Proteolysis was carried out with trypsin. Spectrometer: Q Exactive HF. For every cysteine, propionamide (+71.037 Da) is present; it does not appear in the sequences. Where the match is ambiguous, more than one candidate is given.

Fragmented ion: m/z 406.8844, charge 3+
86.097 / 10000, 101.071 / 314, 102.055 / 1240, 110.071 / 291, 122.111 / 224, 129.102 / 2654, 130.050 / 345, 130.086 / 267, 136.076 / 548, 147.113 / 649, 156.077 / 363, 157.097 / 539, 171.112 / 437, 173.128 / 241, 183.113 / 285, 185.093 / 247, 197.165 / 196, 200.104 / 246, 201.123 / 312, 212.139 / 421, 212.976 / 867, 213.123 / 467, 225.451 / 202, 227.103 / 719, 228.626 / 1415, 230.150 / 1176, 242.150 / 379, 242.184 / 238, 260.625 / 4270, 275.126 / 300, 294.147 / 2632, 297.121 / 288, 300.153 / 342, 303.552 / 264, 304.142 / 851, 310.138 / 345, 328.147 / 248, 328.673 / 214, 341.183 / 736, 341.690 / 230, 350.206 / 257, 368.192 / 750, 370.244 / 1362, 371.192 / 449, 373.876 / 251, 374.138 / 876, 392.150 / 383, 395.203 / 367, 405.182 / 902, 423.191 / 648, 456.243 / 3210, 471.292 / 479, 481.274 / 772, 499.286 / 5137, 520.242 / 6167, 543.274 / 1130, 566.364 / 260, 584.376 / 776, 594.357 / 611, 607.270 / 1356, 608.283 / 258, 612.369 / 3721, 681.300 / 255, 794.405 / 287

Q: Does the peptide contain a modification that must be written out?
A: Yes, this peptide has oxidation on M10.

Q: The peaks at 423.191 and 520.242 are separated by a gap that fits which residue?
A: Subtraction gives 97.051, which matches the residue mass of proline (P) (97.053).

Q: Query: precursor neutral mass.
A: It comes to 1217.631 Da, via (m/z − 1.00728) × 3.

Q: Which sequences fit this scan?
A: KAGLELSPEM(ox)K (confidence 99%)

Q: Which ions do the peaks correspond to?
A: 147.113 y1; 294.147 y2; 423.191 y3; 520.242 y4; 260.625 y4(2+); 607.270 y5; 304.142 y5(2+); 370.244 b4; 499.286 b5; 612.369 b6; 350.206 b7(2+); 129.102 y1-H2O; 130.086 y1-NH3; 230.150 y2-CH4SO; 405.182 y3-H2O; 456.243 y4-CH4SO; 228.626 y4-CH4SO(2+); 543.274 y5-CH4SO; 183.113 b2-NH3; 481.274 b5-H2O; 594.357 b6-H2O; 341.690 b7-NH3(2+); 471.292 a5; 584.376 a6; 157.097 internal SP-CO; 171.112 internal GL; 173.128 internal LS-CO; 185.093 internal SP; 201.123 internal LS; 227.103 internal PE; 242.150 internal AGL; 300.153 internal GLE; 371.192 internal AGLE; 374.138 internal PEM(ox); 86.097 imm L/I; 102.055 imm E